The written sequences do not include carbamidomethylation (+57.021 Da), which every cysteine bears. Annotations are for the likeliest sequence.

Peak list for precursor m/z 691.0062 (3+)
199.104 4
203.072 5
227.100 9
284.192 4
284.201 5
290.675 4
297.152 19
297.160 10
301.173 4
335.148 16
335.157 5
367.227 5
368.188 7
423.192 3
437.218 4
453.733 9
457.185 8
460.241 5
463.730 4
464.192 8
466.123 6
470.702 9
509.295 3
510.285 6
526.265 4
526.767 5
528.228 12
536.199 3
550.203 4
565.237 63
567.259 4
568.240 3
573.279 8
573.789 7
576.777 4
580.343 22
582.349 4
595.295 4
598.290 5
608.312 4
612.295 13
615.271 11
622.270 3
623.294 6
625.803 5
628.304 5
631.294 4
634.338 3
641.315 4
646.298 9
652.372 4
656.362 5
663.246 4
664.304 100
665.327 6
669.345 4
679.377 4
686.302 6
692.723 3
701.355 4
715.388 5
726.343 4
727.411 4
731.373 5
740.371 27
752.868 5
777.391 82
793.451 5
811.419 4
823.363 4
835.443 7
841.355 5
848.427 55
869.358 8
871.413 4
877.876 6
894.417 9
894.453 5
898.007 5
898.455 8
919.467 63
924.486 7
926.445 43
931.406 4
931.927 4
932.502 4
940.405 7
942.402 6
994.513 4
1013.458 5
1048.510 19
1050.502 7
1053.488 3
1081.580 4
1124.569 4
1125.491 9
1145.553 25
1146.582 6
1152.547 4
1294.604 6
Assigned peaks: 664.30 -> y5 | 777.39 -> y6 | 919.47 -> y8 | 565.24 -> y4 | 848.43 -> y7 | 926.45 -> b8 | 740.37 -> b7 | 1145.55 -> y10 | 580.34 -> b6 | 1048.51 -> y9 | 297.15 -> internal APQ | 335.15 -> y2 | 227.10 -> internal PE | 894.42 -> y15++ | 646.30 -> y5-H2O | 898.46 -> a8 | 464.19 -> y3 | 457.19 -> internal PQAC | 573.28 -> y10++ | 1294.60 -> b12 | 460.24 -> y8++ | 284.20 -> b3 | 1152.55 -> b10
Ranking:
  LVAPQACWPEAALVTECR (high)
Modified residues: only the fixed ones
Chemical formula: C90H143N25O27S2
Calculated mass: 2070.0027 Da
Explained intensity: 61%
From protein: Ornithine carbamoyltransferase (argI, Q8XCB8)
Residues: 186-203
Order taken from the database: L1-A3, P4-A6, C17-R18

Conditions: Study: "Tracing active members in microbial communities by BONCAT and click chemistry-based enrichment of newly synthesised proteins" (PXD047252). The study's record names Saccharomyces cerevisiae and Escherichia coli str. K-12 substr. W3110. The sample: extract: newly synthesised protein eluate (amino acid-blocked streptavidin beads). Enzyme used for proteolysis: trypsin. The data come from Bruker Daltonics timsTOF series.